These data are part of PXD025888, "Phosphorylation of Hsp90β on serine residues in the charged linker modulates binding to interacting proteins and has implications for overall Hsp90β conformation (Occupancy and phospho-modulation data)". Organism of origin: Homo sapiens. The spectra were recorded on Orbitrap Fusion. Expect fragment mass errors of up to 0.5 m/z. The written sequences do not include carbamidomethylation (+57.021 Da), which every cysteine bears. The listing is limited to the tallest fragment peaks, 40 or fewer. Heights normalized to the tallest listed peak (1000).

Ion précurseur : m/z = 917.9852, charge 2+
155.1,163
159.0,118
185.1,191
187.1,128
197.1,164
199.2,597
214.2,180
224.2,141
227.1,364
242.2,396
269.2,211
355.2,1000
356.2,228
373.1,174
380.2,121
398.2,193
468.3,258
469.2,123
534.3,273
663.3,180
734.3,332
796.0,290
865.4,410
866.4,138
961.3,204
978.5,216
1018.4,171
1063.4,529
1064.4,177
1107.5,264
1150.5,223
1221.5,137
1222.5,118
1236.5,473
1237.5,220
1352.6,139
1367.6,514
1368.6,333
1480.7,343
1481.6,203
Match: LIQLMEEIMAEK[Label:13C(6)15N(2)]ENK[Label:13C(6)15N(2)]
P(correct): 0.99
Elemental formula: C66[13C]12H135N15[15N]4O26S2; Theoretical neutral mass: 1833.9551 Da; Bonds covered: 13 of 14; Protein match: Probable ATP-dependent RNA helicase DDX17 (DDX17, Q92841); Position in protein: 406-420; Organism: Homo sapiens; Neutral mass: 1833.956 Da; Residues whose order the peaks leave open: none
Interpreted peaks:
ion	m/z
y1	155.1
a2	199.2
b2	227.1
y2	269.2
b3	355.2
b3 isotope	356.2
y3-H2O	380.2
y3	398.2
b4	468.3
y4	534.3
y5	663.3
y6	734.3
y13-H2O++	796.0
y7	865.4
y7 isotope	866.4
y8-NH3	961.3
y8	978.5
y9	1107.5
y10	1236.5
y10 isotope	1237.5
y11	1367.6
y11 isotope	1368.6
y12	1480.7
y12 isotope	1481.6